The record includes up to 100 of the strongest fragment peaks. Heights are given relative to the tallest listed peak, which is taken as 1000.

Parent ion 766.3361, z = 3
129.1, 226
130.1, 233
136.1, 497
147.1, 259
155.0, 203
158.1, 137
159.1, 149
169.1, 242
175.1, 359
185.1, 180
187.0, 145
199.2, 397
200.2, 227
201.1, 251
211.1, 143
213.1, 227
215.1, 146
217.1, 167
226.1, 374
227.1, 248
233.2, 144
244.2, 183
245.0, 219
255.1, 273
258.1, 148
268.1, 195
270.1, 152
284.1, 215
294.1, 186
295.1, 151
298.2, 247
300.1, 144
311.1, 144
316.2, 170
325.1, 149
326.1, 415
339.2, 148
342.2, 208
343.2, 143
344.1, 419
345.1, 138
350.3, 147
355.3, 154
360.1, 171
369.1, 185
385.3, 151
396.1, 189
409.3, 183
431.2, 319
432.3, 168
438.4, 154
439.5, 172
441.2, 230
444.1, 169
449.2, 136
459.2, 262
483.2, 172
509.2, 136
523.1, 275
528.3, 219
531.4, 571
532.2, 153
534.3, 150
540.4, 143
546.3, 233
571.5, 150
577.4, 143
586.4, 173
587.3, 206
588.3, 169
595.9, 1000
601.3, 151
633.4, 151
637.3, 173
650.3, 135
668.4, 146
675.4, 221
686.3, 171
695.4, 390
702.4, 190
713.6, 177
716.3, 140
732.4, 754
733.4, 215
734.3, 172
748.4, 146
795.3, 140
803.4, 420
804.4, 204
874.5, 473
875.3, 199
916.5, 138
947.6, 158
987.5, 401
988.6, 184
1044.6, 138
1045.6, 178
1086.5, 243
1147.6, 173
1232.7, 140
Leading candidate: unidentified

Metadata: The sample was obtained from Mus musculus. Instrument of acquisition: Orbitrap Fusion Lumos. Expect fragment mass errors of up to 0.5 m/z.